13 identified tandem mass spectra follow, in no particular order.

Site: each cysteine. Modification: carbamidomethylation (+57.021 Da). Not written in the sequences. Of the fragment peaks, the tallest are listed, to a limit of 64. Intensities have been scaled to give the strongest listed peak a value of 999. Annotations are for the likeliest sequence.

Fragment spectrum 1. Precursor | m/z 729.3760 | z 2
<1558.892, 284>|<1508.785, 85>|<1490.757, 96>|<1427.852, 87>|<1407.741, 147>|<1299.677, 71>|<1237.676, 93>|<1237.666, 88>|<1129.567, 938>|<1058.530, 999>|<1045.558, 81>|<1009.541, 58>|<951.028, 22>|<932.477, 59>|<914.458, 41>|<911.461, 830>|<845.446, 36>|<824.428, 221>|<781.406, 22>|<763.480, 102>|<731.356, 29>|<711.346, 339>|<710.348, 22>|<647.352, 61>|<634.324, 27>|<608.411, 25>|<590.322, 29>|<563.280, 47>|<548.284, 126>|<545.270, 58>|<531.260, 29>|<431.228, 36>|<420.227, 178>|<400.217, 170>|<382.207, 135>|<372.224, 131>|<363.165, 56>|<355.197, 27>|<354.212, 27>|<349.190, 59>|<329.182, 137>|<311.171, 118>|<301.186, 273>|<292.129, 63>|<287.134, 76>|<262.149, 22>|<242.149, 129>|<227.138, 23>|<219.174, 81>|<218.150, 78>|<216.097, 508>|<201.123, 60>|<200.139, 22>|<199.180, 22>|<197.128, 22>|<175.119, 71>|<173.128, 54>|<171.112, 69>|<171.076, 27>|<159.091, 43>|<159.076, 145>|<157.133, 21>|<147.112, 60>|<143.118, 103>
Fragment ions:
ion	m/z
y1	147.11
y2	218.15
y3	349.19
y4	420.23
y5	548.28
y6	711.35
y7	824.43
y8	911.46
y9	1058.53
y10	1129.57
y12	1299.68
b2	159.08
b3	216.10
b4	329.18
b5	400.22
b7	634.32
y2-H2O	200.14
y2-NH3	201.12
y5-NH3	531.26
b4-H2O	311.17
b5-H2O	382.21
a4	301.19
a5	372.22
int(GL-CO)	143.12
int(GL)	171.11
int(AGL)	242.15
int(YQ)	292.13
int(YQA)	363.17
Leading candidate: SAGLAFSLYQAMAK
ID confidence: near certain, 99%
Bond coverage: 12 of 13 | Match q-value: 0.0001 | Neutral mass: 1456.737 Da | Stretches of unproven order: S1-A2

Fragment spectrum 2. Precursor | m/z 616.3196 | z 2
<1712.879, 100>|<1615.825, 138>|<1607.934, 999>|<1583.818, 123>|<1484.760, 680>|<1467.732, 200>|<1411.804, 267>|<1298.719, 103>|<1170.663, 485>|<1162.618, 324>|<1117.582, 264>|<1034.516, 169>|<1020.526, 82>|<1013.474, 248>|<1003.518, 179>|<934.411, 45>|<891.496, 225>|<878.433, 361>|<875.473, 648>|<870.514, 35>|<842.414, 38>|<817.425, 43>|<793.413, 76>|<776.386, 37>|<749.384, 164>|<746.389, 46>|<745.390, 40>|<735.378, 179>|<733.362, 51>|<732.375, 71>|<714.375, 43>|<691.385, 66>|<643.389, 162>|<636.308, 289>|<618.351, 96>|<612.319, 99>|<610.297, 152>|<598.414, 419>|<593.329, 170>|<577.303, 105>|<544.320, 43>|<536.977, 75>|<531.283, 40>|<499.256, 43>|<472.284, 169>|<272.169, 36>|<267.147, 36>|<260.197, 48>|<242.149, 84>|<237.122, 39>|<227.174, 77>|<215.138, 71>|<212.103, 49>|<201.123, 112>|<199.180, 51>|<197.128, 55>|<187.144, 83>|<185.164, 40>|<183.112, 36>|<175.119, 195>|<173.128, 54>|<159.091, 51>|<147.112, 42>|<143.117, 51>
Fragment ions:
ion	m/z
y1	147.11
y2	260.20
y5	593.33
y8	891.50
y9	1020.53
y10	1117.58
b2	212.10
y9-NH3	1003.52
Leading candidate: NPEGQLGFELK
ID confidence: very likely, 90%
Bond coverage: 6 of 10 | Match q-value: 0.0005 | Neutral mass: 1230.625 Da | Stretches of unproven order: G4-L6, G7-E9

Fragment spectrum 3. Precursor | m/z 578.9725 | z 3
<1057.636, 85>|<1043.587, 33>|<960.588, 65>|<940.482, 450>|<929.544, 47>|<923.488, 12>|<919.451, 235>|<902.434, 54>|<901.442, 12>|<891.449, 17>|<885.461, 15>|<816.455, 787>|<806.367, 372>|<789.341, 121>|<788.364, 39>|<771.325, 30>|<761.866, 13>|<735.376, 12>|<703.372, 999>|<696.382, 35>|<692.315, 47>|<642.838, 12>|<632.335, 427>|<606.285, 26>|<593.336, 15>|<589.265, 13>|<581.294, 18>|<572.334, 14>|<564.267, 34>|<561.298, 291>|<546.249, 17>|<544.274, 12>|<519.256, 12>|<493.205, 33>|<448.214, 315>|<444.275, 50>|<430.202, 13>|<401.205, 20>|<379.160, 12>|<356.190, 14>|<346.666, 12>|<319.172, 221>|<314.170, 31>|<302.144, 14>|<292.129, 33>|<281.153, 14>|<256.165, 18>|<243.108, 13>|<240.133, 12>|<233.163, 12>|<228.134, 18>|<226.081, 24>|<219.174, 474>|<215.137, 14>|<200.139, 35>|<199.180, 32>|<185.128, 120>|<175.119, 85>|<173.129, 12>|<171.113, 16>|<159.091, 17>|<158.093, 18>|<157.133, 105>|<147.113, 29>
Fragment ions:
ion	m/z
y1	175.12
y3	319.17
y4	448.21
y5	561.30
y5^2	281.15
y6	632.34
y7	703.37
y8	816.46
y9	929.54
y10	1043.59
b2	185.13
b3	314.17
b4	401.21
b5	564.27
b7	806.37
b8	919.45
y1-NH3	158.09
y3-NH3	302.14
y4-H2O	430.20
y5-NH3	544.27
b5-H2O	546.25
b7-H2O	788.36
b7-NH3	789.34
b8-H2O	901.44
a2	157.13
int(NI-CO)	200.14
int(NI)	228.13
int(QN)	243.11
int(LAA)	256.17
int(YQ)	292.13
int(QNI)	356.19
int(SYQ)	379.16
int(SYQN)	493.21
int(YQNI)	519.26
Leading candidate: IAESYQNILAAIEGSR
ID confidence: near certain, 99%
Bond coverage: 13 of 15 | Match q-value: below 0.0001 | Neutral mass: 1733.896 Da | Stretches of unproven order: I1-A2, G14-S15

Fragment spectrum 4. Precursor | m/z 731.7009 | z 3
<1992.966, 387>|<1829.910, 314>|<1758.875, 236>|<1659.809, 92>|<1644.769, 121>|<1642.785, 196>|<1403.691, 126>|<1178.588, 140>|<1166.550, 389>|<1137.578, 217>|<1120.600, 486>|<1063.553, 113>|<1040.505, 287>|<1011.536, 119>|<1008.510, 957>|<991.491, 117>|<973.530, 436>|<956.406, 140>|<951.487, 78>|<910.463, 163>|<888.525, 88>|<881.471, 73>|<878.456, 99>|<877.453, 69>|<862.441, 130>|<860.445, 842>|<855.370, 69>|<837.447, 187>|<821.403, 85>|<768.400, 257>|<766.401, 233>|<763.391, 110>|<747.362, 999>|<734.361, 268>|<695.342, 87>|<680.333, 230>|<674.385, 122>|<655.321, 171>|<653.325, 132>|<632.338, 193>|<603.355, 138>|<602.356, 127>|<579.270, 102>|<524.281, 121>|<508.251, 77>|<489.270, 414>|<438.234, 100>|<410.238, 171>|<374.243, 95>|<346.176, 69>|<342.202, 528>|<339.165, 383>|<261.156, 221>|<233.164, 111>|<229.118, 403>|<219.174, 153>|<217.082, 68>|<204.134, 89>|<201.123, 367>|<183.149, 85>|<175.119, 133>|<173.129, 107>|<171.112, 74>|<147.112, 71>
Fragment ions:
ion	m/z
y1	175.12
y4	579.27
y6	763.39
y7	910.46
y10	1137.58
y12	1403.69
y15	1659.81
y16	1758.88
y17	1829.91
y18	1992.97
y19^2	1040.51
b2	201.12
y9-NH3	1063.55
y15-NH3	1642.79
y15-H2O^2	821.40
b3-H2O	346.18
a2	173.13
Leading candidate: ISYAVQGAHEGGIFALCMLR
ID confidence: near certain, 99%
Bond coverage: 11 of 19 | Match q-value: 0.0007 | Neutral mass: 2192.081 Da | Stretches of unproven order: Q6-A8, H9-E10, G11-I13, A15-L16, C17-L19

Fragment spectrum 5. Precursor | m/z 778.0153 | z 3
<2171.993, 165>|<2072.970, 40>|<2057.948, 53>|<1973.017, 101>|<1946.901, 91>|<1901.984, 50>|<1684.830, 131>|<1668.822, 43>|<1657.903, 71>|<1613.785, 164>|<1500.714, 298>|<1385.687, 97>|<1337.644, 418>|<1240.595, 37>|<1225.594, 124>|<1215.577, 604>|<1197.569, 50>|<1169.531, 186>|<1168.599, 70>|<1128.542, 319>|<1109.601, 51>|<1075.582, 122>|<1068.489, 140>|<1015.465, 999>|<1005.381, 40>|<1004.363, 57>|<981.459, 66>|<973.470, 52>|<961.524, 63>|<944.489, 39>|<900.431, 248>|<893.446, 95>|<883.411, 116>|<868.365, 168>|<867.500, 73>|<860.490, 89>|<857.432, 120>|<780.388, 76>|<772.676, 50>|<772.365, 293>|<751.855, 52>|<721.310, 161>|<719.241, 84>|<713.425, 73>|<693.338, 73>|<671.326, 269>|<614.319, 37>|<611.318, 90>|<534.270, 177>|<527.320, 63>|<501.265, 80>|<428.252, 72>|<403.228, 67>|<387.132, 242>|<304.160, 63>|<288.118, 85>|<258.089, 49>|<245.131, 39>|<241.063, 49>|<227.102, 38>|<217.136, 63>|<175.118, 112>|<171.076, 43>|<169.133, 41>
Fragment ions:
ion	m/z
y1	175.12
y2	304.16
y3	403.23
y4	534.27
y5	671.33
y6	772.37
y7	900.43
y8	1015.47
y9	1128.54
y10	1215.58
y12	1385.69
y12^2	693.34
y13	1500.71
y14	1613.79
y15	1684.83
y16^2	893.45
y17^2	973.47
y19	2171.99
b2	258.09
b3	387.13
b6	719.24
b9	1004.36
y7-NH3	883.41
y10-H2O	1197.57
y18-NH3	2057.95
int(PE)	227.10
Leading candidate: CPECTAIDGLSLDQTHMVER
ID confidence: near certain, 99%
Bond coverage: 19 of 19 | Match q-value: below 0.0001 | Neutral mass: 2331.024 Da | Stretches of unproven order: none

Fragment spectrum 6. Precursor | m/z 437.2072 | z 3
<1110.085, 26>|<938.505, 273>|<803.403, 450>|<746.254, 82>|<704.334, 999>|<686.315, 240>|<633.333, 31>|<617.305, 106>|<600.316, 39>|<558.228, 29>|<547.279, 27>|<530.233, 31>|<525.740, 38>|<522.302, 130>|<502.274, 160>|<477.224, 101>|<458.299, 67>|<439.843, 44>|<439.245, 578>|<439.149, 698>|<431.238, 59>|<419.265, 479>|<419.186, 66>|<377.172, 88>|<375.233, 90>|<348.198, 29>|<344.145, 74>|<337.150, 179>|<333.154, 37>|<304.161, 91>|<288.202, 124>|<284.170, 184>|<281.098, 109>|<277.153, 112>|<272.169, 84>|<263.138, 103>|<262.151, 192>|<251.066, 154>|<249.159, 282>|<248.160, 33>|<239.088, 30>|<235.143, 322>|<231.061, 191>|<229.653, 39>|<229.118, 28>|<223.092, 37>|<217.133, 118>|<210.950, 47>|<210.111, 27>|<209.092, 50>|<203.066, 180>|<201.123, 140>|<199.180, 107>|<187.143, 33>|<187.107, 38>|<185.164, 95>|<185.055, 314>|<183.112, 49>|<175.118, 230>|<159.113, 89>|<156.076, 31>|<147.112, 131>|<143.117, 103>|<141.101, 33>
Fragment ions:
ion	m/z
y1	147.11
y2	284.17
y3	431.24
y4	502.27
y5	617.31
y6	704.33
y7	803.40
b2	231.06
b3	344.15
a2	203.07
Leading candidate: DDLYVSDAFHK
ID confidence: near certain, 99%
Bond coverage: 9 of 10 | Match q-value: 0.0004 | Neutral mass: 1308.600 Da | Stretches of unproven order: none

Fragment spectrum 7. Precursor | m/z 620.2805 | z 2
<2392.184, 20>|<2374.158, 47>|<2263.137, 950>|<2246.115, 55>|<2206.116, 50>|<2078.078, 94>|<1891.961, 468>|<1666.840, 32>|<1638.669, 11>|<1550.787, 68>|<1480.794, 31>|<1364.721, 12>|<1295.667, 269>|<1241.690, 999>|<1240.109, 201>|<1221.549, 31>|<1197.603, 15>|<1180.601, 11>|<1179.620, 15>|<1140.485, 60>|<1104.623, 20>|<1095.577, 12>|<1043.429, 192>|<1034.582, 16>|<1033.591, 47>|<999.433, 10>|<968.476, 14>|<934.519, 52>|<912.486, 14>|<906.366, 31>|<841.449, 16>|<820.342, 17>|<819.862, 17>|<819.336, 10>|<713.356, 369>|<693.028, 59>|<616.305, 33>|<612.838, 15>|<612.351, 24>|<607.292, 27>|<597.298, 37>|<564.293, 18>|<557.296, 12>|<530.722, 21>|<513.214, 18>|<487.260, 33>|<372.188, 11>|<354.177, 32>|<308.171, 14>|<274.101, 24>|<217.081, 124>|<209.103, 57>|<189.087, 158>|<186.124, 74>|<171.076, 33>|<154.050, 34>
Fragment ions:
ion	m/z
y8	819.34
y9	906.37
y10	1043.43
y11	1140.49
y10-H2O^2	513.21
Leading candidate: VPHSCGSPGEGR
ID confidence: very likely, 90%
Bond coverage: 4 of 11 | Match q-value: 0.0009 | Neutral mass: 1238.546 Da | Stretches of unproven order: C5-R12

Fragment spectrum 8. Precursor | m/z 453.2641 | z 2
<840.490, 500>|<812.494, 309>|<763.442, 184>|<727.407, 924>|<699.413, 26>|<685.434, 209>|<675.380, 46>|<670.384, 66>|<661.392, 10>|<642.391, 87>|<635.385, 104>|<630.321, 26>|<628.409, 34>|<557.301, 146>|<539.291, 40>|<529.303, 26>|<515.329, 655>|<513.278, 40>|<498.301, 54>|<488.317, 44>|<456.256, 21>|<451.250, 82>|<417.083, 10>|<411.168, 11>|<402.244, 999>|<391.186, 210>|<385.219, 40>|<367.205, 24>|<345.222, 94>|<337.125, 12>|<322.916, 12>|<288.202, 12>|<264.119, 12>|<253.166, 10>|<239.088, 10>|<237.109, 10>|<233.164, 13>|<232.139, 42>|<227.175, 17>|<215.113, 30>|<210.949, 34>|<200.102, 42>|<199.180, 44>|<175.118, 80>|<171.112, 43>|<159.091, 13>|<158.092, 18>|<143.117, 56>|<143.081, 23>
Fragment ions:
ion	m/z
y1	175.12
y2	288.20
y4	488.32
y5	635.39
y7	763.44
b2	143.08
b3	200.10
y1-NH3	158.09
Leading candidate: AAGAFSLLR
ID confidence: very likely, 90%
Next best: NYILNLR [long shot, 5%]
More than one sequence is compatible with the scan.
Bond coverage: 6 of 8 | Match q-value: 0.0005 | Neutral mass: 904.514 Da | Stretches of unproven order: S6-L7

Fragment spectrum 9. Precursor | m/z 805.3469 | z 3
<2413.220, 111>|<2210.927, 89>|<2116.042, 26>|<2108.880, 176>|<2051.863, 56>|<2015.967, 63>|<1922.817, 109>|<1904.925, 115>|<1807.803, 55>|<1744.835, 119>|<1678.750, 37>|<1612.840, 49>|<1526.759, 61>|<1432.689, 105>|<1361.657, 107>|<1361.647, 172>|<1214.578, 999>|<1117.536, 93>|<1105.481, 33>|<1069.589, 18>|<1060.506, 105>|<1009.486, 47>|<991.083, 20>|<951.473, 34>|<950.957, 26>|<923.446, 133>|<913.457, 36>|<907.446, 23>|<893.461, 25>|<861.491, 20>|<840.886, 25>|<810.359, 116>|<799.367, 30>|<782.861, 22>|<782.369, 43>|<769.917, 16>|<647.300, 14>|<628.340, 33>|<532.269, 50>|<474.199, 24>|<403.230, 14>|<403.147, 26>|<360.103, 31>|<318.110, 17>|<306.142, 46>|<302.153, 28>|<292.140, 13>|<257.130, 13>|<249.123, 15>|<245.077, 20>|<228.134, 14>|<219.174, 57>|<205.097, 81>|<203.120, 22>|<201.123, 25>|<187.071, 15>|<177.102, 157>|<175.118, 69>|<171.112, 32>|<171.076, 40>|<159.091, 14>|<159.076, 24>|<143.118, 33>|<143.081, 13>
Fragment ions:
ion	m/z
y1	175.12
y3	403.23
y4	532.27
y5	647.30
y6	810.36
y7	923.45
y8	1060.51
y9	1117.54
y10	1214.58
y11	1361.65
y12	1432.69
y13^2	782.37
y14	1678.75
y15	1807.80
y16	1922.82
y17	2051.86
y18	2108.88
y19^2	1105.48
b2	205.10
b3	306.14
b5-H2O	474.20
a2	177.10
int(TG)	159.08
int(GE)	187.07
int(ED)	245.08
int(FT)	249.12
int(PGH)	292.14
int(DMA)	318.11
int(DED)	360.10
int(TGED)	403.15
Leading candidate: GFTGEDEDMAFPGHLYDEVER
ID confidence: near certain, 99%
Bond coverage: 18 of 20 | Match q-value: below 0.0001 | Neutral mass: 2413.019 Da | Stretches of unproven order: G1-F2, V19-E20

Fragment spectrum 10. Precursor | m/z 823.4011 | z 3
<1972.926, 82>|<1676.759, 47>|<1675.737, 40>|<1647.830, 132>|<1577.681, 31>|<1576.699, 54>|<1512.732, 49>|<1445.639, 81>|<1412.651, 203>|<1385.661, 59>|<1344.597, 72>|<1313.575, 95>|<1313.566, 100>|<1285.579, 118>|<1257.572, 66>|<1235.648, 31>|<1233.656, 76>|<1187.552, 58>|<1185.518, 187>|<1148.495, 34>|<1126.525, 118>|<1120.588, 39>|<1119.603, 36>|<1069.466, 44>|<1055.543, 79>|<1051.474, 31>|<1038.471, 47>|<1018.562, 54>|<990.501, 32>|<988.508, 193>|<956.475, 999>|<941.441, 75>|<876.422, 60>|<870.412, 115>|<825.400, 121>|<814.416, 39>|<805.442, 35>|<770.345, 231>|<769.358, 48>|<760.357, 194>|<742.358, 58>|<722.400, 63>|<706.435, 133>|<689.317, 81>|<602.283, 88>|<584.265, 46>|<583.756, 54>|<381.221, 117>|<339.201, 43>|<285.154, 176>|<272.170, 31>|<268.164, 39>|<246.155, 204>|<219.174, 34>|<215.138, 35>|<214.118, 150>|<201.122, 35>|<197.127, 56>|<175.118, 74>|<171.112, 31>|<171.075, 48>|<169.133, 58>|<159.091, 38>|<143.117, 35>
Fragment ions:
ion	m/z
y1	175.12
y2	246.16
y6	602.28
y7	689.32
y8	760.36
y10	956.48
y11	1055.54
b6	770.35
b10^2	583.76
b11	1313.58
b12	1412.65
b10-H2O	1148.50
a11	1285.58
int(VA-CO)	143.12
int(VP-CO)	169.13
int(VA)	171.11
int(VP)	197.13
int(PVA)	268.16
Leading candidate: FNEEHIPDSPFVVPVASPSGDAR with an M+1 precursor
ID confidence: very likely, 90%
Bond coverage: 10 of 22 | Neutral mass: 2467.181 Da (M+1 peak) | Stretches of unproven order: F1-I6, P7-P10, P14-V15, P18-D21

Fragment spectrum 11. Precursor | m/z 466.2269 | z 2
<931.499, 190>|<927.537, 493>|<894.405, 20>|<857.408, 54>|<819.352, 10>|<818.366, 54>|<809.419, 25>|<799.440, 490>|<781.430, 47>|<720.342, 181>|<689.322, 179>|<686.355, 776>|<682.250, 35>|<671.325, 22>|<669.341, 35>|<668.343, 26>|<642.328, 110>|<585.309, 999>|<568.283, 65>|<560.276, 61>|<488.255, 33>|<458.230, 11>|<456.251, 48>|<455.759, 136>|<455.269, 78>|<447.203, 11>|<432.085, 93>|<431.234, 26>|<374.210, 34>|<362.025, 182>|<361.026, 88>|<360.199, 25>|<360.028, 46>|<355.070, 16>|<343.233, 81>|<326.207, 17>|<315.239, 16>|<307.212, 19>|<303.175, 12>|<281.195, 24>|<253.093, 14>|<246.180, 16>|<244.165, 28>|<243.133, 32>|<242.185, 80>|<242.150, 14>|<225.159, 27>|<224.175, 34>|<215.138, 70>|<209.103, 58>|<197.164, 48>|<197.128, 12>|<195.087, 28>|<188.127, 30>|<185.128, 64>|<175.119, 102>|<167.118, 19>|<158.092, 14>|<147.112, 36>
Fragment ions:
ion	m/z
y1	175.12
y2	303.18
y3	431.23
y4	560.28
y5	689.32
y6	818.37
b2	243.13
y1-NH3	158.09
a2	215.14
Leading candidate: LEEEQQR
ID confidence: very likely, 90%
Bond coverage: 6 of 6 | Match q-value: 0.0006 | Neutral mass: 930.439 Da | Stretches of unproven order: none

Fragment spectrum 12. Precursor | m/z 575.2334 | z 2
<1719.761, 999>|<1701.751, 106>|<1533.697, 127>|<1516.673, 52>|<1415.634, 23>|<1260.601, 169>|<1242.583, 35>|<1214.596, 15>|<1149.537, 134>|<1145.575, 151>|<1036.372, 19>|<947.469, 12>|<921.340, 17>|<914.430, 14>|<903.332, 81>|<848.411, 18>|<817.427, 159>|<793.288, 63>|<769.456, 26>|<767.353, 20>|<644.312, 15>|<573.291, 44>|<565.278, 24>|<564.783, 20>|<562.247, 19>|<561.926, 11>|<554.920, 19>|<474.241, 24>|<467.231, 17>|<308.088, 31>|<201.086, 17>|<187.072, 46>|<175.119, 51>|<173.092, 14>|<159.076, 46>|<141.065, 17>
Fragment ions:
ion	m/z
y1	175.12
y7	793.29
y8	921.34
y9	1036.37
y8-H2O	903.33
Leading candidate: LDQGGCDNDR
ID confidence: very likely, 90%
Bond coverage: 4 of 9 | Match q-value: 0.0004 | Neutral mass: 1148.452 Da | Stretches of unproven order: G4-D9

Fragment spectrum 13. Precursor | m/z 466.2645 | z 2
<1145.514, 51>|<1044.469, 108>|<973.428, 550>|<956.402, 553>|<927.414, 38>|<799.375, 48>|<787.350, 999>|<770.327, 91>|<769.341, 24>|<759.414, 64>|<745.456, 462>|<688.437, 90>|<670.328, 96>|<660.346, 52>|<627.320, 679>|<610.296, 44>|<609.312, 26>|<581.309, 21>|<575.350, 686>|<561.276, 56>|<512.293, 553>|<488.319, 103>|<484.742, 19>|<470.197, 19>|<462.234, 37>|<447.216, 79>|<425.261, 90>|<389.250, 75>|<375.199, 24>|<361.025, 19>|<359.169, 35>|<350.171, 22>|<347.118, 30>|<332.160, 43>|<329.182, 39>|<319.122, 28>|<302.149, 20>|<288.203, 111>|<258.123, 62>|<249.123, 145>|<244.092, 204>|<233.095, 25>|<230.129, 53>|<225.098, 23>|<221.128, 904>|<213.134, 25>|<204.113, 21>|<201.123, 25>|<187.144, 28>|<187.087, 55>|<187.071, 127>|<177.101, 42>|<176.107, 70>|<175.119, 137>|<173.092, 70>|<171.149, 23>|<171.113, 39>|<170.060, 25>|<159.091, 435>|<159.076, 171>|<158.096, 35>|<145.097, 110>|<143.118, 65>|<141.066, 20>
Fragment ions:
ion	m/z
y1	175.12
y2	288.20
y3	389.25
y4	488.32
y5	575.35
y6	688.44
y7	745.46
b2	187.07
b3	244.09
a2	159.08
int(AGLS)	329.18
Leading candidate: DAGLSVTLR
ID confidence: near certain, 99%
Bond coverage: 7 of 8 | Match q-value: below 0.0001 | Neutral mass: 930.514 Da | Stretches of unproven order: D1-A2

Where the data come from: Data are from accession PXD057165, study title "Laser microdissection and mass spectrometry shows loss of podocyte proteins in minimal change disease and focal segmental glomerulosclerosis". The sample was sourced from Homo sapiens. Proteolysis was carried out with trypsin. MS used: Q Exactive.